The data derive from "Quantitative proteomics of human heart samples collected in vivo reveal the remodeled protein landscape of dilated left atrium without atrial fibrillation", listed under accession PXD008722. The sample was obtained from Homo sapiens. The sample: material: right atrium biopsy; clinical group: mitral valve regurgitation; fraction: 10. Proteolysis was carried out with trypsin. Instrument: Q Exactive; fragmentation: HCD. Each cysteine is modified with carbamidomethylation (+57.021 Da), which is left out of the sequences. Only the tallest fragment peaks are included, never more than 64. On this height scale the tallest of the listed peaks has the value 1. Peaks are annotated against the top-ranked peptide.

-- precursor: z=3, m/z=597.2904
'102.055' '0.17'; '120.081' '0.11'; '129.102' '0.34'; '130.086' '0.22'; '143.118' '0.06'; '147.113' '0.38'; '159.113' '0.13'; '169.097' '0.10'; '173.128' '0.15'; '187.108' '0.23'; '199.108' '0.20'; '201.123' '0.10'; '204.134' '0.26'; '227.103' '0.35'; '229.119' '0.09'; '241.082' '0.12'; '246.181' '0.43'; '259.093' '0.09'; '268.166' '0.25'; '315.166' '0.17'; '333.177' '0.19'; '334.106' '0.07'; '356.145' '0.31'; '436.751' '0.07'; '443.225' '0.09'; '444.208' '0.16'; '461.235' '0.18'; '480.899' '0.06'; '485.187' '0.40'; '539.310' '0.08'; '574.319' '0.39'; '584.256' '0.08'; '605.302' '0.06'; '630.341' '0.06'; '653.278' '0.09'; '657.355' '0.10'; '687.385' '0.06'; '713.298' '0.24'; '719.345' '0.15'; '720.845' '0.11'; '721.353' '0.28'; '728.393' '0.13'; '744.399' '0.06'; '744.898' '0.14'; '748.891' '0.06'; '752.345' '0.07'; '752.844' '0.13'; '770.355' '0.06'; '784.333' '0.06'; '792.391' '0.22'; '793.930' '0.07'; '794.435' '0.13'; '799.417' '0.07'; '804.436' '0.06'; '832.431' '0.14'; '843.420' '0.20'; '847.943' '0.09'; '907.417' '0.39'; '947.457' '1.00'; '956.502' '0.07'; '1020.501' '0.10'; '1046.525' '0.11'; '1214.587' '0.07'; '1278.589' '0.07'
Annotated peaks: {"y1": 147.113, "y2": 204.134, "y3": 333.177, "y4": 461.235, "y5": 574.319, "y6": 721.353, "y7": 792.391, "y8": 907.417, "y9": 1020.501, "y11": 1278.589, "y13++": 752.844, "b2": 187.108, "b7": 770.355, "y1-H2O": 129.102, "y1-NH3": 130.086, "y3-H2O": 315.166, "y4-H2O": 443.225, "y4-NH3": 444.208, "y6-CH4SO": 657.355, "y7-CH4SO": 728.393, "y8-CH4SO": 843.420, "y9-CH4SO": 956.502, "y11-CH4SO": 1214.587, "y13-CH4SO++": 720.845, "b2-H2O": 169.097, "b3-H2O": 268.166, "b7-H2O": 752.345, "a2": 159.113, "internal DAM[Oxidation]": 334.106, "internal PEE": 356.145, "internal PEEE": 485.187, "internal PEEELD": 713.298, "Imm-E": 102.055}
Peptide: VSVPEEELDAM[Oxidation]LQEGK
Certainty: almost certain
Could also be: none found
Mods: oxidation on M11; Chemical formula: C75H124N18O30S; Calculated mass: 1788.8451 Da; Precursor error: +2.4 ppm; Bonds covered: 12 of 15; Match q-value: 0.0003; Order not shown by the fragments: V1-S2, P4-E5